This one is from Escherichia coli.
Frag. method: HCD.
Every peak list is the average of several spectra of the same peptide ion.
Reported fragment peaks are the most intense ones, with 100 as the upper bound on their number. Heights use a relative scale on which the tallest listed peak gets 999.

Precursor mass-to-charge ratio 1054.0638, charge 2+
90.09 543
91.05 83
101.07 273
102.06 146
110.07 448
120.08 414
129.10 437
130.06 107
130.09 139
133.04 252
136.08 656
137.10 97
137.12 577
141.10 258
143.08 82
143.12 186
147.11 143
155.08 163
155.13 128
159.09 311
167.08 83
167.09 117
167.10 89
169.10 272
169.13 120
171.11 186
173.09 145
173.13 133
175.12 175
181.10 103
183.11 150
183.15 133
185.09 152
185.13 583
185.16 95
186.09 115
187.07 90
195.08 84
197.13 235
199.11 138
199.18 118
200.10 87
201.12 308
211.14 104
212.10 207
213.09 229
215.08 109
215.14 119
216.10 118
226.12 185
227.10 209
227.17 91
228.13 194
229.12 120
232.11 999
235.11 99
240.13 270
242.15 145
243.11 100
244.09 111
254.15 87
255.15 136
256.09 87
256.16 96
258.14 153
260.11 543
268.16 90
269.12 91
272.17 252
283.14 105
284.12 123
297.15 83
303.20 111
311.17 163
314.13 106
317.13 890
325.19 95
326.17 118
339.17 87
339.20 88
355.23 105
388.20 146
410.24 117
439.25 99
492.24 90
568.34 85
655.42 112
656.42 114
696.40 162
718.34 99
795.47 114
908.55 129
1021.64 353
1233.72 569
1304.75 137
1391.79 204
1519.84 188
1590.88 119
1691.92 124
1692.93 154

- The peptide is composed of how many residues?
  A total of 21 residues.

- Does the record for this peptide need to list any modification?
  Yes. Modification(s): carbamidomethylation on C1 and a heavy SILAC label on R21.

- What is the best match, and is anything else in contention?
  C[+57.0215]VGVTAGASAPDILVQNVVAR[+10.0083]
Confidence in the match: 99%
Next best: none

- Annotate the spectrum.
  immonium Q	101.07
a1	133.04
y1	185.13
internal AGA	200.10
internal GAS	216.10
a2	232.11
internal GVT-H2O	240.13
y2	256.16
internal GVT	258.14
b2	260.11
internal APD	284.12
b3	317.13
internal PDI	326.17
y3	355.23
internal PDIL	439.25
y5	568.34
y6	696.40
y7	795.47
y8	908.55
y9	1021.64
y11	1233.72
y12	1304.75
y13	1391.79
y15	1519.84
y16	1590.88
y17	1691.92
y17 M+1	1692.93

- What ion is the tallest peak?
  That peak, m/z 232.11, is a2: the first 2 residues (CV), charge 1+, minus CO.

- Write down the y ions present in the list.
  y1, y2, y3, y5, y6, y7, y8, y9, y11, y12, y13, y15, y16 and y17.

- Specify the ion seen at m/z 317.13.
  The peak at m/z 317.13 is b3: the first 3 residues (CVG), charge 1+.

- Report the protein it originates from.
  4-hydroxy-3-methylbut-2-enyl diphosphate reductase (ispH, P62623), residues 261 to 281.